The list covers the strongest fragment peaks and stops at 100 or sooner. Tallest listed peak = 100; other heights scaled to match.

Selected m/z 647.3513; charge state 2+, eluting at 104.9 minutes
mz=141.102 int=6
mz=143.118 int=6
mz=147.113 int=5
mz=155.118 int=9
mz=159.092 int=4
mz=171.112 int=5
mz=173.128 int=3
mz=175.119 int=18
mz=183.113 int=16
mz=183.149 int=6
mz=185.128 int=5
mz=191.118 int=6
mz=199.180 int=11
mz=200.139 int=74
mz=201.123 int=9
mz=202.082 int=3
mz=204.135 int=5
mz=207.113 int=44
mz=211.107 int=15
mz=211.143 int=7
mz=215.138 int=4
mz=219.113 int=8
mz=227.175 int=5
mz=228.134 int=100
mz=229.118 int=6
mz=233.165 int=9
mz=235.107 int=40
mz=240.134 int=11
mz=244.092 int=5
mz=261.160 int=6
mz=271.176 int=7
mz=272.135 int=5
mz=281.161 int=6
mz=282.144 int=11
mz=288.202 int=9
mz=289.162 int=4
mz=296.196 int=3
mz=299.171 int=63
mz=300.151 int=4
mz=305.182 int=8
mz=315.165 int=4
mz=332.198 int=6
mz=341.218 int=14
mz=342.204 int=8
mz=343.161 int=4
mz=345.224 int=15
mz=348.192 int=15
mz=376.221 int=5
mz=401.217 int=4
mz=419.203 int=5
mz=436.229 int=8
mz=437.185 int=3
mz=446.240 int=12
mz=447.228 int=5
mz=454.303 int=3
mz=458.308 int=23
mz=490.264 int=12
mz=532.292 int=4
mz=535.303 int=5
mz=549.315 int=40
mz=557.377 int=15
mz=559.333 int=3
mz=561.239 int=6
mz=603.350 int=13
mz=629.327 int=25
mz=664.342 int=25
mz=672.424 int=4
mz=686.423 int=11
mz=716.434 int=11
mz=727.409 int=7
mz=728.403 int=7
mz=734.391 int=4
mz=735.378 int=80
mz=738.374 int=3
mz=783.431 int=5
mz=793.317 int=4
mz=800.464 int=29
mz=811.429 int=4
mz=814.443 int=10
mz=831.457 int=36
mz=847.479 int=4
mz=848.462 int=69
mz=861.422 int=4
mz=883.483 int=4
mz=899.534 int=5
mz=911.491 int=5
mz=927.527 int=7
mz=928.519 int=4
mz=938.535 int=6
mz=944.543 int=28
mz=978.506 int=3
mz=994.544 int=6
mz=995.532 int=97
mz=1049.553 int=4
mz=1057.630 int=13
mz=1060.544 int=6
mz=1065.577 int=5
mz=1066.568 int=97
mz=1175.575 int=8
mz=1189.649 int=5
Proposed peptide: NLAFIAN(+0.98)LFNR
Confidence: confident
Other possibilities: none close
Modifications: deamidation on N7; Theoretical neutral mass: 1292.6877 Da; Mass error: +0.3 ppm; Intensity explained: 55%; Protein: Plastin-2 (LCP1, P13796); Position in protein: 363-373; Neutral mass: 1292.688 Da; Order taken from the database: N1-L2
Assigned peaks: 175.119 = y1; 289.162 = y2; 436.229 = y3; 549.315 = y4; 664.342 = y5; 735.378 = y6; 848.462 = y7; 995.532 = y8; 1066.568 = y9; 228.134 = b2; 299.171 = b3; 446.240 = b4; 272.135 = y2-NH3; 419.203 = y3-NH3; 532.292 = y4-NH3; 978.506 = y8-NH3; 211.107 = b2-NH3; 281.161 = b3-H2O; 282.144 = b3-NH3; 200.139 = a2; 271.176 = a3; 185.128 = int LA; 191.118 = int AF-CO; 201.123 = int N(+0.98)L-CO; 219.113 = int AF; 229.118 = int N(+0.98)L; 233.165 = int FI-CO; 261.160 = int FI; 332.198 = int LAF

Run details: Organism: Homo sapiens. Conditions of this sample: strain: NB4; material: cells; medium: RPMI-1640; method: label-free nanoLC-MS/MS, Q Exactive, Top10 HCD. Fragmentation used: HCD.